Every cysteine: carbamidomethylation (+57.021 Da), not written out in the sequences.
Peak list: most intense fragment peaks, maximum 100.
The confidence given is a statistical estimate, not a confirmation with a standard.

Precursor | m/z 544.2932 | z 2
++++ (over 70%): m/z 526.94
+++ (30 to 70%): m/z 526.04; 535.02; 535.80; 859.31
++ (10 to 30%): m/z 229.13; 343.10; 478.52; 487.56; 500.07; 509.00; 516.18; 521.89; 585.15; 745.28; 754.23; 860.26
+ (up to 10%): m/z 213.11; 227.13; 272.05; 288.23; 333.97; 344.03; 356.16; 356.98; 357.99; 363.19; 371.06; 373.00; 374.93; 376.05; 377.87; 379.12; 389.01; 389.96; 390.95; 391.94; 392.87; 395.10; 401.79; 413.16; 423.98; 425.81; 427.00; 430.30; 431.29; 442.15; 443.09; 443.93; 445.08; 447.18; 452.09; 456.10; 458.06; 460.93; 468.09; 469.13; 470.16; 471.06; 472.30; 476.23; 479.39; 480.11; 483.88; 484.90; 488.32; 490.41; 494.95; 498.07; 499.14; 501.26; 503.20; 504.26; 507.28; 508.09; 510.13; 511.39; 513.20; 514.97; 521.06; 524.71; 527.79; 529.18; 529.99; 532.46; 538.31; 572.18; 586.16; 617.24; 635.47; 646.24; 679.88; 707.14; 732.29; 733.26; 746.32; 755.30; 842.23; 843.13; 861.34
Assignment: IIEFNQNPL
Posterior probability: 0.99
Modified residues: none; Molecular formula: C50H78N12O15; Theoretical neutral mass: 1086.5710 Da; Precursor error: +0.8 ppm; Explained intensity: 20%; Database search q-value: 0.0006; Organism: Escherichia coli; Observed mass: 1086.572 Da; Cleavage: one end was not made by the enzyme
Matched peaks: 227.13 [b2]; 229.13 [y2]; 343.10 [y3]; 356.16 [b3]; 503.20 [b4]; 535.02 [prec-H2O^2]; 585.15 [y5]; 586.16 [y5 13C]; 617.24 [b5]; 732.29 [y6]; 745.28 [b6]; 746.32 [b6 13C]; 859.31 [b7]; 860.26 [b7 13C]

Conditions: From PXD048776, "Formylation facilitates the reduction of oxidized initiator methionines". Origin (species): Escherichia coli. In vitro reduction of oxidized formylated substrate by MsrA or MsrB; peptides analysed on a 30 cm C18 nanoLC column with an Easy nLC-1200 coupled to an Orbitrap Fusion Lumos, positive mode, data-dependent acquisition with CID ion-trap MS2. Experimental condition: method: C18 nanoLC, Orbitrap Fusion Lumos, positive mode, DDA CID. Digestion: trypsin. Frag. method: CID. Fragment masses are of low resolution, good to about 0.5 m/z.